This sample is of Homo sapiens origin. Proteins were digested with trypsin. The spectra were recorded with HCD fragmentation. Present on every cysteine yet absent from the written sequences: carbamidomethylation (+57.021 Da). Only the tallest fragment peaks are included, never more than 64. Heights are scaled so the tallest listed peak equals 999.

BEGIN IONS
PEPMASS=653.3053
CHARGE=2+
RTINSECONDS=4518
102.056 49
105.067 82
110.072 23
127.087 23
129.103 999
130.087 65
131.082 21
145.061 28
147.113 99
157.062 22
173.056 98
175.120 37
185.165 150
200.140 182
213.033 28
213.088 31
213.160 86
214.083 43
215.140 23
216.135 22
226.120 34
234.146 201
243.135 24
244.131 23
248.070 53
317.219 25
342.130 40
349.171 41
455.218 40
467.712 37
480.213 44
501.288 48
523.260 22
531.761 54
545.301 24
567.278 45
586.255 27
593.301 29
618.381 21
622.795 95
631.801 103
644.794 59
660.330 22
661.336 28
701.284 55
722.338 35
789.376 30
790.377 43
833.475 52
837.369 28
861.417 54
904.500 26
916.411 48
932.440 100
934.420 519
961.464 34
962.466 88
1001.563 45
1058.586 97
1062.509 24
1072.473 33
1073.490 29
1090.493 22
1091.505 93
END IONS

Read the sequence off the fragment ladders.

The neutral mass is 1304.596 Da for the 2+ precursor at m/z 653.3053.

With water plus a proton (19.018) as the starting point, the y ladder from the C-terminus reads:
y1 147.113: +128.095 = K
y2 234.146: +87.033 = S
y3 349.171: +115.025 = D
y4 480.213: +131.042 = M
y5 593.301: +113.088 = L/I
y6 722.338: +129.037 = E
y7 837.369: +115.031 = D
y8 934.420: +97.051 = P
y9 1062.509: +128.089 = K
Delta (MH+ - last y): 243.09 = maybe D + Q, or E + N, or G + W; order not shown

Beginning at a proton (1.007), read the b ions from the N-terminus:
b 173.056: +172.049 = maybe D + G; order not shown
b 1072.473: +899.417 = unidentified residues
What is left from the last b ion to MH+ less water: 215.12 = maybe K + S; order not shown

Joining the ladders at b 173.056 and y 1062.509: 71.05 = A

Result: [172.049 Da]AKPDELMDSK, incomplete where a mass is shown. Read L as L or I.

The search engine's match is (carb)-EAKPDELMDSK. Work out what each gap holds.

172.049: (carb)-E, 172.048 by calculation
The peptide's calculated mass is 1304.592 Da.

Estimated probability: 0.99
Identified fragments: imm E (102.056), y1-H2O (129.103), y1-NH3 (130.087), a1 (145.061), y1 (147.113), b1 (173.056), y2-H2O (216.135), y2 (234.146), PDE internal (342.130), y3 (349.171), PDEL internal (455.218), y8(2+) (467.712), y4 (480.213), y9(2+) (531.761), y10(2+) (567.278), PDELM internal (586.255), y5 (593.301), prec-NH3(2+) (644.794), PDELMD internal (701.284), y6 (722.338), y7 (837.369), y8-H2O (916.411), y8 (934.420), y9 (1062.509), b9 (1072.473)